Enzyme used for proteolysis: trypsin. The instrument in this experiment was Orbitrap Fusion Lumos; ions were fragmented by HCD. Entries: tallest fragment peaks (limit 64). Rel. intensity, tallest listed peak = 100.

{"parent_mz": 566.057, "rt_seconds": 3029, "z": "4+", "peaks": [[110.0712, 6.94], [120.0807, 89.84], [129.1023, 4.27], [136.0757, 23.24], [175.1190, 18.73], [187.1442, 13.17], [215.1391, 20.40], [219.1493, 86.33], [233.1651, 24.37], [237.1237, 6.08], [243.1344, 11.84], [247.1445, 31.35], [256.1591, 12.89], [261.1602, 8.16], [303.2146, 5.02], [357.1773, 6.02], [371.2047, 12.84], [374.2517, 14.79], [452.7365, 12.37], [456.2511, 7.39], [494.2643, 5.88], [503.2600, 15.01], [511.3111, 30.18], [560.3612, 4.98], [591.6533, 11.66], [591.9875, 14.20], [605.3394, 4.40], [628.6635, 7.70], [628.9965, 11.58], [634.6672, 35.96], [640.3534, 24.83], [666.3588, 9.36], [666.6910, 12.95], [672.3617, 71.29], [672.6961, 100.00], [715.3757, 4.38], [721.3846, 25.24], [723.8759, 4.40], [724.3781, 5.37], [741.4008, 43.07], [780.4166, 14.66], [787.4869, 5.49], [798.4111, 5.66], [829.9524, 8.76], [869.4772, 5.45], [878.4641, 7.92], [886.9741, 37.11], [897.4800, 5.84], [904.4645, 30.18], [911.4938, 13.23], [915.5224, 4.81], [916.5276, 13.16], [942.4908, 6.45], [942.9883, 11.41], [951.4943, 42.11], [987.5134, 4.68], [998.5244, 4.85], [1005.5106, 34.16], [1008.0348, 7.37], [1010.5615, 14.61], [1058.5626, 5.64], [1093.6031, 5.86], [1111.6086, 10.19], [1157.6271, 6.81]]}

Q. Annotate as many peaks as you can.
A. y1 (175.1190), y2 (303.2146), y3 (374.2517), y4 (511.3111), y4++ (256.1591), y5 (640.3534), y6 (741.4008), y6++ (371.2047), y7 (904.4645), y7++ (452.7365), y8 (1005.5106), y8++ (503.2600), y12++ (723.8759), y13++ (780.4166), y14++ (829.9524), y15++ (886.9741), y15+++ (591.6533), y16++ (951.4943), y16+++ (634.6672), y17++ (1008.0348), y17+++ (672.3617), y18+++ (721.3846), b2 (247.1445), b10 (1157.6271), y6-NH3 (724.3781), y15-NH3++ (878.4641), y16-H2O++ (942.4908), y16-NH3++ (942.9883), a2 (219.1493), int(LE-CO) (215.1391), int(FL-CO) (233.1651), int(LE) (243.1344), int(FL) (261.1602), int(LEN) (357.1773), H immonium (110.0712), F immonium (120.0807), Y immonium (136.0757), y15+++ iso1 (591.9875), y17+++ iso1 (672.6961)

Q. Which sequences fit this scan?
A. VFLENVIRDAVTYTEHAKR (near certain)

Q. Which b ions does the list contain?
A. b2 and b10.